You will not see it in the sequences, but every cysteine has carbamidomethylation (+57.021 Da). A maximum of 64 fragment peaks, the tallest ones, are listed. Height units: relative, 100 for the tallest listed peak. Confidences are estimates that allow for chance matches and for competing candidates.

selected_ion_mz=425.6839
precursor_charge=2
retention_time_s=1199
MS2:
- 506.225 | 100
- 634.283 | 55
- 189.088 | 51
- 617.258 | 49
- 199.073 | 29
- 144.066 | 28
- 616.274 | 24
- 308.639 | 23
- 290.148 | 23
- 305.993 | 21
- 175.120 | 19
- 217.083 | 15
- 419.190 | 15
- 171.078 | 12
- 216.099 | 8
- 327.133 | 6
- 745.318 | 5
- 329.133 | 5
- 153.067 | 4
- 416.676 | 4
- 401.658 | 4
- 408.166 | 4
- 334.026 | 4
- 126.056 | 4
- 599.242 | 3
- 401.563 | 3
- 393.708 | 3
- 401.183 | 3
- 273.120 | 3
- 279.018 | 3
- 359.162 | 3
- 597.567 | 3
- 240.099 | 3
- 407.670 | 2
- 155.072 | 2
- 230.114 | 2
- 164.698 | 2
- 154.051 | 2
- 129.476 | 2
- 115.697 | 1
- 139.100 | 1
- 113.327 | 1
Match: DTQSEDR - 0.99
Mods: none; Precursor error: +8.0 ppm; Matched intensity: 78%
Peaks accounted for: 506.225 = y4; 634.283 = y5; 189.088 = a2; 617.258 = y5-NH3; 199.073 = b2-H2O; 616.274 = y5-H2O; 308.639 = y5-H2O++; 290.148 = y2; 175.120 = y1; 217.083 = b2; 419.190 = y3; 216.099 = internal QS; 327.133 = b3-H2O; 416.676 = p-H2O++; 401.183 = y3-H2O; 273.120 = y2-NH3; 359.162 = y6-H2O++; 230.114 = internal TQ

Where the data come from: The sample was sourced from Homo sapiens. The proteins were cleaved with trypsin. Fragmented by HCD.